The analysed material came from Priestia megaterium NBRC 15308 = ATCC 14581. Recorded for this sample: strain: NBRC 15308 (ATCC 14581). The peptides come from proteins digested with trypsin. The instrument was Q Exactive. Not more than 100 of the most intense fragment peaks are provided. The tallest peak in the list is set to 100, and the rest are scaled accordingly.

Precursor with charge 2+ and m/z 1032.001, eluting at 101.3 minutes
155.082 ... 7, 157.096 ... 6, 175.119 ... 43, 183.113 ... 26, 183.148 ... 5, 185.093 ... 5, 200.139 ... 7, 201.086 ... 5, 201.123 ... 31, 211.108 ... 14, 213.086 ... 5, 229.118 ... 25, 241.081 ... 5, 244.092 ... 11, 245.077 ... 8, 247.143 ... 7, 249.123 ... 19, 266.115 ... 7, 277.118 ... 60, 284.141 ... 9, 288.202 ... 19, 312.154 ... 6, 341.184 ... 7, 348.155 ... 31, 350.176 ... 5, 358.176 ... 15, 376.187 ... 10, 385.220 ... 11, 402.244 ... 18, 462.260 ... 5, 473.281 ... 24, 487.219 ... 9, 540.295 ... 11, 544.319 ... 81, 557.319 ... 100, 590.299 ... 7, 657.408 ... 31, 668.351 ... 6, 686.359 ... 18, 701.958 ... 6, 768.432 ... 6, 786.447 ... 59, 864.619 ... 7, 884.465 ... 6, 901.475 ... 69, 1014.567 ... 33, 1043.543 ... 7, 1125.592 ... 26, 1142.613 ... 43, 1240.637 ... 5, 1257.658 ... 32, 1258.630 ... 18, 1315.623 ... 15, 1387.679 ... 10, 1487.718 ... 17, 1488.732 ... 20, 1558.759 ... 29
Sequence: EVFEATEDQIDEIAANLR, 0.99
PTMs: none
Elemental formula: C88H139N23O34
Theoretical neutral mass: 2061.9855 Da
Matched intensity: 72%
Backbone bonds with an ion: 15 of 17
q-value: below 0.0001
Protein: Putative phosphoesterase BG04_3039 (BG04_3039, A0A0B6APP0)
Species: Priestia megaterium
Observed mass: 2061.987 Da
Peaks accounted for: 175.12 [y1+ +R], 288.20 [y2+ +L], 402.24 [y3+ +N], 473.28 [y4+ +A], 544.32 [y5+ +A], 657.41 [y6+ +I], 786.45 [y7+ +E], 901.48 [y8+ +D], 1014.57 [y9+ +I], 1142.61 [y10+ +Q], 1257.66 [y11+ +D], 1487.72 [y13+ +TE], 1558.76 [y14+ +A], 229.12 [b2+ +EV], 376.19 [b3+ +F], 385.22 [y3-NH3+], 768.43 [y7-H2O+], 1125.59 [y10-NH3+], 211.11 [b2-H2O+], 358.18 [b3-H2O+], 487.22 [b4-H2O+], 201.12 [a2+], 201.09 [int EA], 244.09 [int DQ], 245.08 [int ED], 247.14 [int VF], 249.12 [int FE-CO], 277.12 [int FE], 348.16 [int FEA], 1488.73 [y13+ iso1]